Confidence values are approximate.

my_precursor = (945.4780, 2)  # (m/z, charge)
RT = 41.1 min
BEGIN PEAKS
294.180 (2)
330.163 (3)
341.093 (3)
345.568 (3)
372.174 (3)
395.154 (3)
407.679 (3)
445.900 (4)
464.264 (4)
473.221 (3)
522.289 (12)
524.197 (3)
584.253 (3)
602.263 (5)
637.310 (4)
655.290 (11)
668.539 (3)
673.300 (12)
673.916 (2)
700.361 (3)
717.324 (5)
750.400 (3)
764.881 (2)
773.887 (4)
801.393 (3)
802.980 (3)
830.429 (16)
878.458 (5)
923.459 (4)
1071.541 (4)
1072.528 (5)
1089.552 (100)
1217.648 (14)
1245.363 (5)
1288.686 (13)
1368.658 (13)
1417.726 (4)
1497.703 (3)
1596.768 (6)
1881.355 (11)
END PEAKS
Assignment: TEIEEAKPNGALDEVFK (almost certain)
Modified residues: none; Theoretical neutral mass: 1888.9418 Da; Matched intensity: 81%; Backbone bonds with an ion: 12 of 16; From protein: 27 kDa glycoprotein (Q8T113); Species: Bombyx mori; Precursor neutral mass: 1888.941 Da; Order not shown by the fragments: T1-E2, P8-N9, G10-A11, F16-K17
Annotation:
294.180: y2
522.289: y4
637.310: y5
750.400: y6
878.458: y8
1089.552: y10
1217.648: y11
1288.686: y12
1417.726: y13
773.887: y14++
830.429: y15++
473.221: b4
602.263: b5
673.300: b6
801.393: b7
1368.658: b13
1497.703: b14
1596.768: b15
1071.541: y10-H2O
1072.528: y10-NH3
700.361: y13-H2O++
764.881: y14-H2O++
584.253: b5-H2O
655.290: b6-H2O
372.174: int(EIE)

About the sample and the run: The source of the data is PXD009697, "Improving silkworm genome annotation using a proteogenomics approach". This one is from Bombyx mori. Proteogenomic reannotation of the silkworm genome using about 9.8 million mass spectra pooled from earlier proteomics analyses of many silkworm tissues (silk glands, gonads, head, brain, endocrine glands, hemolymph, fat body, embryo) of domestic silkworm and posterior silk gland of wild silkworm. Spectra were searched to find new genes, splice variants and corrected gene models. Proteins extracted, separated by SDS-PAGE, in-gel digested; peptides analysed by shotgun nanoflow LC-MS/MS on an Ettan MDLC system coupled to an LTQ-Orbitrap. Digestion protease: trypsin. Acquisition was done on LTQ Orbitrap.